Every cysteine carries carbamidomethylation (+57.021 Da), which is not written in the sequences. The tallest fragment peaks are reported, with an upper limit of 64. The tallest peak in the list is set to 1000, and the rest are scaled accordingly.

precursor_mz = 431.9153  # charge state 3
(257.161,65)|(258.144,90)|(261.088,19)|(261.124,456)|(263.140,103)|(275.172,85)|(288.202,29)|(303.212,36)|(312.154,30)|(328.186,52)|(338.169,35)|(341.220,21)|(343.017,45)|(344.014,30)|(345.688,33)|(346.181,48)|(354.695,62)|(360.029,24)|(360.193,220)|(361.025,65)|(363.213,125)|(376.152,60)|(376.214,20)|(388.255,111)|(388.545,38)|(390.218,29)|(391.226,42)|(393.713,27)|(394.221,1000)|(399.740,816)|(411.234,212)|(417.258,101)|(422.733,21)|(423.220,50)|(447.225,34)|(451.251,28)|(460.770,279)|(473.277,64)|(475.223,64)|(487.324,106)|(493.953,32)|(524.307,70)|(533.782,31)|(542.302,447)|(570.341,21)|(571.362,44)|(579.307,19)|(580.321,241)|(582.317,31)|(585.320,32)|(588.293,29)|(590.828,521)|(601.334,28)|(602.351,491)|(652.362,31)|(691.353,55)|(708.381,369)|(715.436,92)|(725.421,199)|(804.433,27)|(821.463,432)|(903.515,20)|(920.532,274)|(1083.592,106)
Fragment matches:
ion	m/z
y2	303.212
int(VIQ)	341.220
y5-NH3++	346.181
y5++	354.695
int(PYV)	360.193
y9+++	394.221
y6++	411.234
y3	417.258
y7++	460.770
b4	473.277
y8++	542.302
y4	580.321
y9-NH3++	582.317
y9++	590.828
int(PYVIQ)	601.334
y5-NH3	691.353
y5	708.381
y6-NH3	804.433
y6	821.463
y7	920.532
y8	1083.592
Sequence: IPYVIQYNKR (confidence 0.99)
Elemental formula: C61H96N16O15
Error: -0.0 ppm
Matched intensity: 54%
Bonds covered: 8 of 9
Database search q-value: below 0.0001
Source protein: Mutual gliding-motility protein MglA (mglA, Q1DB04)
Protein's organism: Myxococcus xanthus
Precursor neutral mass: 1292.724 Da
Likely co-fragmented peptide: M(ox)IDVLQK [z=2] - y2 275.172, b3 376.152, y3 388.255, b4 475.223, y4 487.324, y5 602.351, y6 715.436

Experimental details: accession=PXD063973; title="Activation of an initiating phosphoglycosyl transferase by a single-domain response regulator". The sample derives from Myxococcus xanthus DK 1622. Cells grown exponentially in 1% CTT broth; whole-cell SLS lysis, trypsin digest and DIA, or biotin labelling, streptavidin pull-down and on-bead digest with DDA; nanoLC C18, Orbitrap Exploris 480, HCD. The sample: strain: DK1622 background; material: cells. Digestion of the proteins employed trypsin. MS2 spectra: HCD, acquired on Orbitrap Exploris 480.